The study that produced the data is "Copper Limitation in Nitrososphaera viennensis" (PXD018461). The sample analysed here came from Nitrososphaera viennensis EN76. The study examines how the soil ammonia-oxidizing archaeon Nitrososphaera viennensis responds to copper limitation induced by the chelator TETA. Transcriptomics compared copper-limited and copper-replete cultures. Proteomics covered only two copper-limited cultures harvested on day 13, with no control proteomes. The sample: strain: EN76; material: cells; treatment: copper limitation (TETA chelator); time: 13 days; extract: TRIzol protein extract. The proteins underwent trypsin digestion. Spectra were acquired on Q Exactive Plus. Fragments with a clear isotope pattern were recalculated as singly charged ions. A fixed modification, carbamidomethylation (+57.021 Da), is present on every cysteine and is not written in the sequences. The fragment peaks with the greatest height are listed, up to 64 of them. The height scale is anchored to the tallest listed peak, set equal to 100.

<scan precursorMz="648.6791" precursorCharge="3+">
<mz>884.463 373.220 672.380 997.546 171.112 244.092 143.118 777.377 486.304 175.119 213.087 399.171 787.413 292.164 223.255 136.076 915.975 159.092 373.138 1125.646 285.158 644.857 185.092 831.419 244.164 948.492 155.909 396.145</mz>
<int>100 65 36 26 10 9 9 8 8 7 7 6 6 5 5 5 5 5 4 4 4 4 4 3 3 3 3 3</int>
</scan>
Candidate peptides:
  LGINEEYKLPDWIPTR [confident]
Mods: none; Theoretical neutral mass: 1943.0153 Da; Precursor mass error: +0.1 ppm; Explained intensity: 90%; Backbone bonds with an ion: 11 of 15; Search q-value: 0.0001; Organism: Nitrososphaera viennensis; Neutral mass: 1943.015 Da
Fragment annotation: 136.08 -> immonium Y | 143.12 -> a2 | 159.09 -> immonium W | 171.11 -> b2 | 175.12 -> y1 | 185.09 -> int(PD-CO) | 213.09 -> int(PD) | 244.09 -> int(NE) | 285.16 -> int(GIN) | 292.16 -> int(YK) | 373.14 -> int(NEE) | 373.22 -> y3 | 486.30 -> y4 | 644.86 -> y10 2+ | 672.38 -> y5 | 787.41 -> y6 | 884.46 -> y7 | 915.98 -> y15 2+ | 997.55 -> y8 | 1125.65 -> y9